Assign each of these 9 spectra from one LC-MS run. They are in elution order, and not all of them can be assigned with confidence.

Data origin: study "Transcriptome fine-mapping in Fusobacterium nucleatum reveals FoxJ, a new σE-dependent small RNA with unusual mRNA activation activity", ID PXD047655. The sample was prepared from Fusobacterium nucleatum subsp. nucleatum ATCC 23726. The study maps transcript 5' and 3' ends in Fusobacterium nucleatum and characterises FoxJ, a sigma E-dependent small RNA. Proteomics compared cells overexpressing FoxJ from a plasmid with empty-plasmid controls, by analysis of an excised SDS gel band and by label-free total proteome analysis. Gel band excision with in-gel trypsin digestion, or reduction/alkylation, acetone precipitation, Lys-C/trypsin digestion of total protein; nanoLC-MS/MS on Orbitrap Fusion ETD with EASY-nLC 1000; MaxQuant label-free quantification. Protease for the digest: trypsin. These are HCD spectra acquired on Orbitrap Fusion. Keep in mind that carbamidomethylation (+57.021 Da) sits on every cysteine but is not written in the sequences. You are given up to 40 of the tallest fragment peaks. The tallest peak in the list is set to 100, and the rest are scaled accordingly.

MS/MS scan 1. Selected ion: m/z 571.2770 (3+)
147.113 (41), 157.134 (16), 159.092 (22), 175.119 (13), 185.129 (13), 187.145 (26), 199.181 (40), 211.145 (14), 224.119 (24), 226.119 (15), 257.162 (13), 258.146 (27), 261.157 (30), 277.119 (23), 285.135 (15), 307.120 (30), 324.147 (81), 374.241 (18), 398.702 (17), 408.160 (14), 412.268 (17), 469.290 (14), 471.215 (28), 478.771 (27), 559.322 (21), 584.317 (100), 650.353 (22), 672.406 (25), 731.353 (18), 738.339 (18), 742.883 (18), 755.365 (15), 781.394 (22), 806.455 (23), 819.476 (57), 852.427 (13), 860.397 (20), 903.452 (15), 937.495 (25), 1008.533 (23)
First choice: RIAAGDM[+15.9949]EAMFELNK
How sure: high
Runners-up: n/a
PTMs: oxidation on M7; Mass error: +1.3 ppm; Explained intensity: 32%; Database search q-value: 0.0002; Protein match: Small ribosomal subunit protein uS14 (rpsN, Q8RIG9)
Identified fragments: 147.113 [y1] | 261.157 [y2] | 374.241 [y3] | 408.160 [internal MFE] | 412.268 [b4] | 469.290 [b5] | 584.317 [b6] | 650.353 [y5] | 731.353 [b7] | 781.394 [y6] | 852.427 [y7] | 860.397 [b8]
Likely also present: WHFIGNLQK [z=2] - 324.147 [b2] | 471.215 [b3] | 559.322 [y5] | 672.406 [y6] | 755.365 [b6] | 819.476 [y7]

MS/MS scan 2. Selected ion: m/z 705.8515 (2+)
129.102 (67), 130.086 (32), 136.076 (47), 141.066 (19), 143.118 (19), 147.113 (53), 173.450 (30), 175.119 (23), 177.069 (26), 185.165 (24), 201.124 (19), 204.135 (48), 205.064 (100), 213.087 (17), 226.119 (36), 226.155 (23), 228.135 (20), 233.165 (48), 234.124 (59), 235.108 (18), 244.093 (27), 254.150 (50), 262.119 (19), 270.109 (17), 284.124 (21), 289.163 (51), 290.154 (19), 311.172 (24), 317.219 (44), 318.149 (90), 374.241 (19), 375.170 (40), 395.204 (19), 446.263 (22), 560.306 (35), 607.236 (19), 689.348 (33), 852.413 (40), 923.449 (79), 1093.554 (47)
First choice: M[+15.9949]GLGIAYENELGK
How sure: high
Runners-up: n/a
PTMs: oxidation on M1; Mass error: +1.7 ppm; Explained intensity: 68%; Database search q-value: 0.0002; Protein match: Autotransporter beta-domain protein (HMPREF0397_1283, D5RDJ8)
Identified fragments: 129.102 [y1-H2O] | 130.086 [y1-NH3] | 136.076 [imm. Y] | 141.066 [b2-CH4SO] | 147.113 [y1] | 177.069 [a2] | 204.135 [y2] | 205.064 [b2] | 228.135 [internal GLG] | 235.108 [internal AY] | 244.093 [internal EN] | 254.150 [b3-CH4SO] | 290.154 [a3] | 311.172 [b4-CH4SO] | 317.219 [y3] | 318.149 [b3] | 375.170 [b4] | 446.263 [y4] | 560.306 [y5] | 689.348 [y6] | 852.413 [y7] | 923.449 [y8] | 1093.554 [y10]

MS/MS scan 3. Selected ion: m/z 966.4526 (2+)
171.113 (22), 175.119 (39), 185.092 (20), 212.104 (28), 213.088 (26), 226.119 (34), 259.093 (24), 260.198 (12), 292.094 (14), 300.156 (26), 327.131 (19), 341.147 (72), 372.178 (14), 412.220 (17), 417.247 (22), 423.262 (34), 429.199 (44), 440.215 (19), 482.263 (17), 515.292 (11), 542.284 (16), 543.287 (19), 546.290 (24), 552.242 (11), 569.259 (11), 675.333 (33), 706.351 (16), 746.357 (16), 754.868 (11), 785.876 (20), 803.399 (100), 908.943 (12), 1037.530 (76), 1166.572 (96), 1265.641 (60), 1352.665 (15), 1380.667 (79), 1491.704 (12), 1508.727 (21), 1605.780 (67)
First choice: DPNPQDVEAYKEELER
How sure: high
Runners-up: n/a
PTMs: none; Mass error: -0.1 ppm; Explained intensity: 79%; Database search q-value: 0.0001; Protein match: Peptidyl-prolyl cis-trans isomerase (HMPREF0397_1674, D5REN9)
Identified fragments: 175.119 [y1] | 185.092 [a2] | 212.104 [internal PN] | 213.088 [b2] | 226.119 [internal PQ] | 259.093 [internal EE] | 300.156 [internal VEA] | 327.131 [b3] | 341.147 [internal PQD] | 372.178 [internal EEL] | 417.247 [y3] | 440.215 [internal PQDV] | 546.290 [y4] | 552.242 [b5] | 569.259 [internal PQDVE] | 675.333 [y5] | 746.357 [y12-NH3(2+)] | 754.868 [y12(2+)] | 803.399 [y13(2+)] | 908.943 [y15(2+)] | 1037.530 [y8] | 1166.572 [y9] | 1265.641 [y10] | 1380.667 [y11] | 1491.704 [y12-NH3] | 1508.727 [y12] | 1605.780 [y13]

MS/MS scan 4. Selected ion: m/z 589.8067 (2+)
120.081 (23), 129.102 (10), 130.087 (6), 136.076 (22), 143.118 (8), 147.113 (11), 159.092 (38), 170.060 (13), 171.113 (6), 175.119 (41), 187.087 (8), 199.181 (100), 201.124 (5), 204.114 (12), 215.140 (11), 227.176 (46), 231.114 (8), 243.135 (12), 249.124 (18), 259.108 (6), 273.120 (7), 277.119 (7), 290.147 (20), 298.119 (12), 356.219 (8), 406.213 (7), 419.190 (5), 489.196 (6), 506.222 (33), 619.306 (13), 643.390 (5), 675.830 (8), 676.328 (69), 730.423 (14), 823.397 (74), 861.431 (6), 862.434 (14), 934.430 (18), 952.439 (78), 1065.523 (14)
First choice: LLEFGLSEDR
How sure: high
Runners-up: n/a
PTMs: none; Mass error: +0.8 ppm; Explained intensity: 76%; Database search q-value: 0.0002; Protein match: OmpA family protein (HMPREF0397_2105, D5RFX0)
Identified fragments: 120.081 [imm. F] | 143.118 [internal GL-CO] | 171.113 [internal GL] | 175.119 [y1] | 199.181 [a2] | 201.124 [internal LS] | 215.140 [internal LE-CO] | 227.176 [b2] | 243.135 [internal LE] | 249.124 [internal EF-CO] | 259.108 [internal EF-H2O] | 273.120 [y2-NH3] | 277.119 [internal EF] | 290.147 [y2] | 356.219 [b3] | 419.190 [y3] | 489.196 [y4-NH3] | 506.222 [y4] | 619.306 [y5] | 676.328 [y6] | 823.397 [y7] | 934.430 [y8-H2O] | 952.439 [y8] | 1065.523 [y9]

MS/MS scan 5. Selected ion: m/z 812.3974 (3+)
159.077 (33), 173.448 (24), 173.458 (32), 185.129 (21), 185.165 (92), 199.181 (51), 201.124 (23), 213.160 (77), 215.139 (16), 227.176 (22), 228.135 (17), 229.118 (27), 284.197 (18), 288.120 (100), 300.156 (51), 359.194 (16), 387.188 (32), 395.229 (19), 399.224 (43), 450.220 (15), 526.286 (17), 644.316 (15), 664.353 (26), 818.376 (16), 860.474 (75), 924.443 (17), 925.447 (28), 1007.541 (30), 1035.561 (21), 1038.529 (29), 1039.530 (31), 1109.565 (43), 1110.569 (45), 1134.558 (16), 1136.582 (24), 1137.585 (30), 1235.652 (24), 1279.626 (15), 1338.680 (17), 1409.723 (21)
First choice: ILEENWEELEDYQDRNIVK
How sure: low
Runners-up: n/a
Identified fragments: 199.181 [a2] | 227.176 [b2] | 1035.561 [y8] | 1279.626 [y10]
Likely also present: TGEVVEFPVTLDTSK [z=2] - 159.077 [b2] | 288.120 [b3] | 387.188 [b4] | 450.220 [y4] | 664.353 [y6] | 860.474 [y8] | 1007.541 [y9] | 1136.582 [y10] | 1235.652 [y11]

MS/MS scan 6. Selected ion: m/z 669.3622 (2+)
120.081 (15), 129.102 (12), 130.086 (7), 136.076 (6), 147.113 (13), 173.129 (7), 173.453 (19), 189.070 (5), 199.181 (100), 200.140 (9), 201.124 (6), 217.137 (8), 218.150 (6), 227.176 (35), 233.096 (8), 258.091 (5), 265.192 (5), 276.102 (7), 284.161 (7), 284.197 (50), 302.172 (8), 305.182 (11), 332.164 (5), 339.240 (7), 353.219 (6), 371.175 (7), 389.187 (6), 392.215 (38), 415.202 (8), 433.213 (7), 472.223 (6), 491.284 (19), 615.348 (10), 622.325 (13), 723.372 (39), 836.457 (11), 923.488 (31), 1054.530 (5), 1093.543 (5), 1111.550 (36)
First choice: LLGMSITMVSSAK
How sure: high
Runners-up: n/a
PTMs: none; Mass error: +0.3 ppm; Explained intensity: 83%; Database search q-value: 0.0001; Protein match: Large ribosomal subunit protein uL5 (rplE, Q8RIG8)
Identified fragments: 129.102 [y1-H2O] | 130.086 [y1-NH3] | 147.113 [y1] | 189.070 [internal GM] | 199.181 [a2] | 200.140 [y2-H2O] | 201.124 [y2-NH3] | 218.150 [y2] | 227.176 [b2] | 233.096 [internal TM] | 258.091 [internal GMS-H2O] | 276.102 [internal GMS] | 284.161 [internal SIT-H2O] | 284.197 [b3] | 302.172 [internal SIT] | 305.182 [y3] | 332.164 [internal MSI] | 389.187 [internal LGMS] | 392.215 [y4] | 433.213 [internal MSIT] | 491.284 [y5] | 622.325 [y6] | 723.372 [y7] | 836.457 [y8] | 923.488 [y9] | 1054.530 [y10] | 1093.543 [y11-H2O] | 1111.550 [y11]

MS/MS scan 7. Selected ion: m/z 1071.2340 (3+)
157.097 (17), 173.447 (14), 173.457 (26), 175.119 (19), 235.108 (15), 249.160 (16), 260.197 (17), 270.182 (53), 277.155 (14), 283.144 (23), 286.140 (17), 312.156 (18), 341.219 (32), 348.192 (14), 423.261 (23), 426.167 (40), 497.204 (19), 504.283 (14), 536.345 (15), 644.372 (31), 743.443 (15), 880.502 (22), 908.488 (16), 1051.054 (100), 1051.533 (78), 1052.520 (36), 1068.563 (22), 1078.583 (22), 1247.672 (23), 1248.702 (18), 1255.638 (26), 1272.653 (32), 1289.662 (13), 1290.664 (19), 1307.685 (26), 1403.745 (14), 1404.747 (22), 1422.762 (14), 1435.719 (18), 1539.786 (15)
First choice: GVLAYLENSKFISHLGNLGATQNTM[+15.9949]LYLK
How sure: fairly high
Runners-up: n/a
PTMs: oxidation on M25; Mass error: +1.7 ppm; Explained intensity: 28%; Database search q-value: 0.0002; Protein match: Autotransporter domain-containing protein (CJ209_05390, A0A2N6TJ06)
Identified fragments: 157.097 [b2] | 260.197 [y2] | 270.182 [b3] | 341.219 [b4] | 348.192 [internal LAY] | 423.261 [y3] | 504.283 [b5] | 536.345 [y4] | 1255.638 [y11] | 1289.662 [y23-NH3(2+)] | 1404.747 [b13-H2O] | 1422.762 [b13] | 1539.786 [y14]

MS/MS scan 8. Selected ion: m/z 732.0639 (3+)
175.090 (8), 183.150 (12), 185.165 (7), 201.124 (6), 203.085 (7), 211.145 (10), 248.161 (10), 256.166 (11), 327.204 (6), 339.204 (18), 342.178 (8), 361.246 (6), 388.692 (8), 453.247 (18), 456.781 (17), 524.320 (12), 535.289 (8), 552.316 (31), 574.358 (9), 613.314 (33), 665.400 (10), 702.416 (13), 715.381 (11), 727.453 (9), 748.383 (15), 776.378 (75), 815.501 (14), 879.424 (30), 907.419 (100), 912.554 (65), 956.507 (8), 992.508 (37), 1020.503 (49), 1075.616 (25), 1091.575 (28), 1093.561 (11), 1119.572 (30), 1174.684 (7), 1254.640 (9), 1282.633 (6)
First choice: RDIPMYMIVYPLQNVITK
How sure: high
Runners-up: n/a
PTMs: none; Mass error: +0.4 ppm; Explained intensity: 88%; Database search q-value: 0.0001; Protein match: ABC transporter, substrate-binding protein, family 5 (oppA3, D5RBV3)
Identified fragments: 183.150 [internal IP-CO] | 211.145 [internal IP] | 248.161 [y2] | 327.204 [internal NVI] | 339.204 [internal PLQ] | 342.178 [internal QNV] | 361.246 [y3] | 388.692 [b6(2+)] | 453.247 [internal PLQN] | 456.781 [y8(2+)] | 552.316 [internal PLQNV] | 574.358 [y5] | 613.314 [b5] | 665.400 [internal PLQNVI] | 702.416 [y6] | 748.383 [a6] | 776.378 [b6] | 815.501 [y7] | 879.424 [a7] | 907.419 [b7] | 912.554 [y8] | 992.508 [a8] | 1020.503 [b8] | 1075.616 [y9] | 1091.575 [a9] | 1119.572 [b9] | 1174.684 [y10] | 1254.640 [a10] | 1282.633 [b10]

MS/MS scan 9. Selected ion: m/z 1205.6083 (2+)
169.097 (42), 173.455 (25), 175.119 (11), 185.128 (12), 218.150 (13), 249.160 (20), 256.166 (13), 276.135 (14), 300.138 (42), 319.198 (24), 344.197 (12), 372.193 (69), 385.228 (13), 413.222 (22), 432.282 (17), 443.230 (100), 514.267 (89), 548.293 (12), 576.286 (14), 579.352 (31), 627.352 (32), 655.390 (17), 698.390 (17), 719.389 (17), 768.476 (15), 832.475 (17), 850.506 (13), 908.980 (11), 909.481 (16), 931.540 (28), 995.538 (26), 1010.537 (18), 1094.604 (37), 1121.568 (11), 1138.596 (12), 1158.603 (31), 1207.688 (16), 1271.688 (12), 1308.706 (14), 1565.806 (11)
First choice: [-17.0265]-QFLAALAM[+15.9949]GAEGIQCGTIFLTAK
How sure: high
Runners-up: n/a
PTMs: cyclisation to pyroglutamate on the N-terminus and oxidation on M8; Mass error: -2.2 ppm; Explained intensity: 54%; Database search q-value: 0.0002; Protein match: Putative enoyl-[acyl-carrier-protein] reductase II (fabI, D5RC53)
Identified fragments: 185.128 [internal LA] | 218.150 [y2] | 256.166 [internal LAA] | 319.198 [y3] | 344.197 [a3] | 372.193 [b3] | 432.282 [y4] | 443.230 [b4] | 514.267 [b5] | 579.352 [y5] | 627.352 [b6] | 698.390 [b7] | 850.506 [y8] | 909.481 [b10-CH4SO] | 1010.537 [y9] | 1121.568 [y10-NH3] | 1138.596 [y10] | 1308.706 [y12] | 1565.806 [y15]